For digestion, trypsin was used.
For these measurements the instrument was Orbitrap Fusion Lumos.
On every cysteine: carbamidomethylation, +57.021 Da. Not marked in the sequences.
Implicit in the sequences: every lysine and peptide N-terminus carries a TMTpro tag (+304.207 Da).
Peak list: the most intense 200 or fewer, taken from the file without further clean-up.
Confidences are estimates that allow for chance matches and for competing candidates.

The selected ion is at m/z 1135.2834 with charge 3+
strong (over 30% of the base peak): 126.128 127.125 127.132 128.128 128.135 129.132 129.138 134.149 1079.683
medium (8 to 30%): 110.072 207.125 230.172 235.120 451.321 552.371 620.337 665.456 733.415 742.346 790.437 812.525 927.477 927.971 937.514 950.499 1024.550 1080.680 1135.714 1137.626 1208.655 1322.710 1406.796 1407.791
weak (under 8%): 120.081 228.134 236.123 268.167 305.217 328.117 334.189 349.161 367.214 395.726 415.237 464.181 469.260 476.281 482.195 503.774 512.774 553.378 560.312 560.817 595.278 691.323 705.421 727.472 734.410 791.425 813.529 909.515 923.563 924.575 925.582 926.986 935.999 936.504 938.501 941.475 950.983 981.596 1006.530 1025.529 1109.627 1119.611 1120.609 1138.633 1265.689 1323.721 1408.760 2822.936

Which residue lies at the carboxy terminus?
Residue: lysine (K).

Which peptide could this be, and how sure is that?
1. GNSGLGFSIAGGIDNPHVPDDPGIFITK: 0.99

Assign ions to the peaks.
y1	451.321
y2	552.371
y3	665.456
y4	812.525
y7	1079.683
y10	1406.796
b2	476.281
b4	620.337
b5	733.415
b6	790.437
b7	937.514
b8	1024.550
b9	1137.626
b10	1208.655
b11	1265.689
b12	1322.710
b8-H2O	1006.530
b9-H2O	1119.611
b17-NH3²⁺	941.475
a5	705.421
a7	909.515
a9	1109.627
internal-PH-CO	207.125
internal-GLG	228.134
internal-PH	235.120
internal-PGI	268.167
internal-PDD	328.117
internal-PHV	334.189
internal-PGIF	415.237
internal-PDDPG	482.195
internal-PDDPGI	595.278
immonium H	110.072
immonium F	120.081
tag ion	305.217
reporter	126.128
reporter	127.125
reporter	127.132
reporter	128.128
reporter	128.135
reporter	129.132
reporter	129.138
reporter	134.149
internal-PH iso1	236.123
y2 iso1	553.378
y4 iso1	813.529
y7 iso1	1080.680
b9-H2O iso1	1120.609
b9 iso1	1138.633
b12 iso1	1323.721
y10 iso1	1407.791

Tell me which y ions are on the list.
y1, y2, y3, y4, y7 and y10.

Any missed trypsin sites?
Missed cleavages: none.

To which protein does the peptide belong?
Disks large homolog 3 (Dlg3, P70175), residues 155 to 182.

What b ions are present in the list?
b2, b4, b5, b6, b7, b8, b9, b10, b11 and b12.